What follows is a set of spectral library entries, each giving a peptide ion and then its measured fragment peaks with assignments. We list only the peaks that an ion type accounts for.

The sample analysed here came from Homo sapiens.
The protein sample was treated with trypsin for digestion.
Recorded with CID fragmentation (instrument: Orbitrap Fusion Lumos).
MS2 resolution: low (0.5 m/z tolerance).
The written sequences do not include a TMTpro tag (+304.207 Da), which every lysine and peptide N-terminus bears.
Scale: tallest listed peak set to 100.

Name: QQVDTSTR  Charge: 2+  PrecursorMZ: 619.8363
363.12 2 y3
433.13 10 b1
464.11 100 y4
465.00 5 y4 13C
579.27 5 y5
610.91 27 precursor-H2O^2
660.29 8 b3
678.28 4 y6
775.33 98 b4
776.27 5 b4 13C
806.28 8 y7
876.40 6 b5
963.48 3 b6
1046.50 3 b7-H2O
1064.47 5 b7
1065.54 2 b7 13C
Probability correct: 99%

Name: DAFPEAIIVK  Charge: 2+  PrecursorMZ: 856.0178
451.14 49 y1
452.15 19 y1 13C
491.10 38 b2
550.15 48 y2
610.15 17 a3
638.23 78 b3
663.34 38 y3
776.44 14 y4
847.21 100 precursor-H2O^2
864.33 12 b5
935.29 29 b6
1030.42 11 b7-H2O
1048.52 40 b7
1073.64 90 y7
1161.43 49 b8
1162.43 12 b8 13C
1220.58 11 y8
1260.47 36 b9
1291.59 30 y9
Probability correct: 99%

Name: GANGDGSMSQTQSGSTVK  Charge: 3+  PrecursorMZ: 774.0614
451.22 59 y1
452.24 5 y1 13C
550.29 20 y2
551.30 4 y2 13C
651.32 8 y3
652.15 2 y3 13C
655.76 10 b11^2
663.84 3 y10^2
710.88 11 b12-H2O^2
719.33 7 b5
738.27 5 y4
783.01 9 b14-H2O^2
791.84 3 b14^2
795.38 6 y5
863.35 3 b7
876.94 26 b16-H2O^2
882.37 5 y6
883.36 3 y6 13C
885.96 3 b16^2
926.50 100 b17-H2O^2
935.39 13 b17^2 or y16-H2O^2
994.34 7 b8
995.42 2 b8 13C
1081.51 3 b9
1209.44 3 b10
1310.54 2 b11
Probability correct: 99%